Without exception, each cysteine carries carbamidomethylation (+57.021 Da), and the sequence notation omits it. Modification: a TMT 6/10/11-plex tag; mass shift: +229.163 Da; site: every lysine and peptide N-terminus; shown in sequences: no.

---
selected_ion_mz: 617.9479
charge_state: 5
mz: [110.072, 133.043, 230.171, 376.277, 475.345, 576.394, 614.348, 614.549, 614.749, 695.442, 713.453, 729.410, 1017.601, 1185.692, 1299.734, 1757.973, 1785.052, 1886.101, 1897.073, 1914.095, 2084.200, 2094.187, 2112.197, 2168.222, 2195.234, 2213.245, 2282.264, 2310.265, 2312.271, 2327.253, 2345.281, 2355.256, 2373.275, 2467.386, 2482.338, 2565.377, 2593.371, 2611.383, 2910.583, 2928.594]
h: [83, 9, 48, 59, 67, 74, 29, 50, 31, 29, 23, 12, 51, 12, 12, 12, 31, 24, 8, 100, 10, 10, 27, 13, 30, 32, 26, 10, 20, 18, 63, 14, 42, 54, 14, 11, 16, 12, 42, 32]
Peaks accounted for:
y1 +K 376.277
y2 +V 475.345
y3 +T 576.394
y4 +H 713.453
b5 1017.601
b7 +PA 1185.692
b8 +N 1299.734
b10 +QK 1785.052
b11 +E 1914.095
b13 +PT 2112.197
b14 +T 2213.245
b15 +C 2373.275
b17 +HT 2611.383
y4-H2O 695.442
b11-NH3 1897.073
b13-H2O 2094.187
b14-H2O 2195.234
b15-H2O 2355.256
b17-H2O 2593.371
a11 1886.101
a13 2084.200
a15 2345.281
p-H2O 5+ 614.348
p-NH3 5+ 614.549
internal NQKE 729.410
imm. H 110.072
imm. C(cam) 133.043
whole tag 230.171
p-NH3 5+ iso1 614.749
Hits:
1) AETEKPANQKEPTTCHTVK - 99%
Modifications: only the fixed ones; Molecular formula: C122[13C]16H229N31[15N]4O41S; Calculated monoisotopic mass: 3084.7049 Da; Precursor mass error: -0.6 ppm; Matched intensity: 80%; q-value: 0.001; Protein: Probable RNA-binding protein 19 (RBM19, Q9Y4C8); Neutral mass: 3084.703 Da

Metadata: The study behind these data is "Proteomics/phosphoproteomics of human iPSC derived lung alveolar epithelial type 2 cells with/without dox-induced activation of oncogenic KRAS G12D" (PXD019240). This sample is of Homo sapiens origin. Sample details: strain: iPSC line with NKX2-1 GFP and SFTPC tdTomato reporters; material: iPSC-derived alveolar epithelial type 2 cells; genotype: doxycycline-inducible KRAS G12D in AAVS1; extract: whole proteome; tmt mix: doxycycline vs vehicle. Peptides were generated by digestion with trypsin. The data come from Q Exactive HF-X. Peaks come from MaxQuant's processed lists, in which most multiply charged fragments are given as 1+.